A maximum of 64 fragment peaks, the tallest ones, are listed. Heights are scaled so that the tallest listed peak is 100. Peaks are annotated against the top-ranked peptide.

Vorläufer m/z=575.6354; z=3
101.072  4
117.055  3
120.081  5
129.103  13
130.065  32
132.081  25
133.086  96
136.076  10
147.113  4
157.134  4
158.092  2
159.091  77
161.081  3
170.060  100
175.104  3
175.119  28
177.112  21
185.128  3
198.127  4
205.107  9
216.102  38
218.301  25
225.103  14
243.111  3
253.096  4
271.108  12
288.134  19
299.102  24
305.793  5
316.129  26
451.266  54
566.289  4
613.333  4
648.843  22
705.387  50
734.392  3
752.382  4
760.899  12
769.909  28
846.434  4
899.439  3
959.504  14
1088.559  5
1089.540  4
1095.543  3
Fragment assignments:
m/z 120.081: Imm-F
m/z 136.076: Imm-Y
m/z 157.134: LA-28 internal
m/z 158.092: y1-17
m/z 159.091: Imm-W
m/z 175.119: y1
m/z 185.128: LA internal
m/z 288.134: a2
m/z 316.129: b2
m/z 451.266: y3
m/z 566.289: y4
m/z 613.333: b5
m/z 648.843: y10^2
m/z 705.387: y11^2
m/z 760.899: y12-18^2
m/z 769.909: y12^2
m/z 899.439: y6
m/z 1095.543: y8-17
ID: WELALGRFWDYLR [99%]
Modifications: none
Chemical formula: C84H117N21O19
Backbone bonds with an ion: 8 of 12
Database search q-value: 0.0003
Protein: Apolipoprotein E (APOE, P02649)
Position in protein: 44-56
Organism: Homo sapiens
Residues the ladder does not order: A4-L5, G6-R7, F8-W9, Y11-L12

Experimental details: The sample analysed here came from Homo sapiens. Recorded for this sample: material: HDL from plasma; clinical group: healthy control (potential kidney donor). Proteins were digested with trypsin. Instrument used: Q Exactive.